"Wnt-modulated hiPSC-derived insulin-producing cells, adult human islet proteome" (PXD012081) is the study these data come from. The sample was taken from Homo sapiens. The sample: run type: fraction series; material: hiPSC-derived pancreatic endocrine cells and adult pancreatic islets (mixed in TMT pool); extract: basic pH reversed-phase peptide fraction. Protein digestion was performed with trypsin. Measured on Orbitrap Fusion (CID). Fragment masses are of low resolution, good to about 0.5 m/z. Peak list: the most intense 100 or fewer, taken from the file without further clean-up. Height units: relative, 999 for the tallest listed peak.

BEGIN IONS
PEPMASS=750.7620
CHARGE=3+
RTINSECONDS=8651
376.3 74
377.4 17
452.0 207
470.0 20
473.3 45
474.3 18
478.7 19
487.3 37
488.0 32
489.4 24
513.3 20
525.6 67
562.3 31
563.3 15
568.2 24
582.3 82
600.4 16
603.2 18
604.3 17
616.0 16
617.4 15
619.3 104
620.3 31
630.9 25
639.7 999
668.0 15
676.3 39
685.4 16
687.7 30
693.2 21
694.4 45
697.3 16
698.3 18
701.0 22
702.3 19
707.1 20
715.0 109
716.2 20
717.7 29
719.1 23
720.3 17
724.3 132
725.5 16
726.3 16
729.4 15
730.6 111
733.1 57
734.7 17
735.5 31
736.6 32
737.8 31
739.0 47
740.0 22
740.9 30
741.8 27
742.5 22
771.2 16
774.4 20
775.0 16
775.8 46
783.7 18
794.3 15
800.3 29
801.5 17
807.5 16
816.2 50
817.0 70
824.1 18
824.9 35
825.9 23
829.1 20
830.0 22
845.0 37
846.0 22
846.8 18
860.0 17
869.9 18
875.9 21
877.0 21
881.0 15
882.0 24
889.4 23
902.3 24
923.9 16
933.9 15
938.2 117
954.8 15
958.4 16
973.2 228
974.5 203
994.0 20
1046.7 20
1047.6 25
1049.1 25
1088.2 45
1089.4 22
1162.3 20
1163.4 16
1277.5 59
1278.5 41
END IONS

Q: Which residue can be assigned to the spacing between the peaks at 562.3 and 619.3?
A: Observed difference: 57.0. Matching residue: glycine (G). Residue mass: 57.0.

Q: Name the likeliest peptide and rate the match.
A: [TMT6plex]-K[TMT6plex]LSDFIDPQEGWK[TMT6plex]
Confidence: 0.99
Alternatives: nothing close

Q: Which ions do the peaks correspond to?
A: 639.7: b7++, 973.2: y6, 452.0: b4++, 938.2: b12++, 619.3: y3, 582.3: b6++, 1277.5: b7, 775.8: y11++, 1278.5: b7 M+1, 487.3: y6++, 562.3: y2, 620.3: y3 M+1, 687.7: b8++, 902.3: b4, 563.3: y2 M+1

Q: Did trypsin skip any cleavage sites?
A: 1 missed, following K1.